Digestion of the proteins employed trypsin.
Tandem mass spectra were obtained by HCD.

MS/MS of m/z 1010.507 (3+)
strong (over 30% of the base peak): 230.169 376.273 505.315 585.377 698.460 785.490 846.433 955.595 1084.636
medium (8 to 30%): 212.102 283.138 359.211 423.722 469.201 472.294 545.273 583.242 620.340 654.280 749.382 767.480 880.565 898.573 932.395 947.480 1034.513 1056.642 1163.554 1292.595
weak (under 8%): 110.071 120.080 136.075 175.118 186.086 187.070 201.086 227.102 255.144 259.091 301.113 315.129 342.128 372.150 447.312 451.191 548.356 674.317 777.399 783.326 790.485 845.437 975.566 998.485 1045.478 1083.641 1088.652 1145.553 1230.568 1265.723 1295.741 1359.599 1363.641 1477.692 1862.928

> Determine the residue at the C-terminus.
K (lysine).

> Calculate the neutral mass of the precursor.
Using (m/z − 1.00728) × 3, the mass is 3028.499 Da.

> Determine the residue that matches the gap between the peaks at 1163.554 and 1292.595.
A residue mass of 129.043, that of glutamate (E), matches the observed gap of 129.041.

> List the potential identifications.
[TMT6plex]-EIILSLGEPGGAGENAEESTPEDEK[TMT6plex]
Est. probability: 99%

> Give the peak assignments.
186.086 is internal NA, 187.070 is internal GE, 201.086 is internal AE, 212.102 is internal PGG, 227.102 is internal EP, 230.169 is tag ion, 259.091 is internal EE, 283.138 is internal PGGA, 301.113 is internal GEN, 315.129 is internal ENA, 342.128 is internal PED, 359.211 is b1, 372.150 is internal AGEN, 376.273 is y1, 423.722 is y5^2, 469.201 is internal PGGAGE, 472.294 is b2, 505.315 is y2, 585.377 is b3, 620.340 is y3, 698.460 is b4, 749.382 is y4, 767.480 is b5-H2O, 785.490 is b5, 846.433 is y5, 880.565 is b6-H2O, 898.573 is b6, 947.480 is y6, 955.595 is b7, 1034.513 is y7, 1056.642 is a8, 1084.636 is b8, 1145.553 is y8-H2O, 1163.554 is y8, 1292.595 is y9, 1295.741 is b11, 1363.641 is y10